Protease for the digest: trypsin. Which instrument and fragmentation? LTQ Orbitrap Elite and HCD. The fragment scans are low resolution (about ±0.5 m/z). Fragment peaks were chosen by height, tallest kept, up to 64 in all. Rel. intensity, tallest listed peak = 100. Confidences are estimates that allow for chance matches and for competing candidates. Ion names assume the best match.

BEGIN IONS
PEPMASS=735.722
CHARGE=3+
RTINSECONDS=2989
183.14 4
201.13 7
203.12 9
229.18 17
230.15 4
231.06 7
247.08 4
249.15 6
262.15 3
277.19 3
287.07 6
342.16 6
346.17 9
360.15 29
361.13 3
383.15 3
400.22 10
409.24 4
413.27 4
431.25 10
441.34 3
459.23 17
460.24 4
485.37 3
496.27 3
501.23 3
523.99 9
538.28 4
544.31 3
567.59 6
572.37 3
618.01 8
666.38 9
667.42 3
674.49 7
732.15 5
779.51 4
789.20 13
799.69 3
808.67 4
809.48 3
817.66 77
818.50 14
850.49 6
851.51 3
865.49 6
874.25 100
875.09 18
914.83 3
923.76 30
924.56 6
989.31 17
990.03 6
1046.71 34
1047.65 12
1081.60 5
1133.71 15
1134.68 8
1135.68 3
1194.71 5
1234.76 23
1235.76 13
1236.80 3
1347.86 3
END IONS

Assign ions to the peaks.
mz,ion
201.13,a2
229.18,b2
262.15,y2
342.16,b3-18
360.15,b3
361.13,b3 M+1
409.24,y3
431.25,a4
441.34,b4-18
459.23,b4
460.24,b4 M+1
523.99,y9^2
538.28,y4
567.59,y10^2
572.37,b5
618.01,y11^2
666.38,y5
667.42,y5 M+1
674.49,y12^2
732.15,y13^2
779.51,y6
789.20,y14^2
817.66,y15^2
850.49,y7
851.51,y7 M+1
874.25,y16^2
923.76,y17^2
989.31,y18^2
1046.71,y9 or y19^2
1133.71,y10
1134.68,y10 M+1
1234.76,y11
1235.76,y11 M+1
1347.86,y12

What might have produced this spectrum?
LDMVLGNDITSPVAIKEFDK
How sure: 99%
Not ruled out: none found

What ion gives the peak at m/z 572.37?
The peak at m/z 572.37 is the ion b5, which here means the first 5 residues (LDMVL), charge 1+.

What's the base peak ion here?
At m/z 874.25 the ion is y16^2, which denotes the last 16 residues (LGNDITSPVAIKEFDK), charge 2+.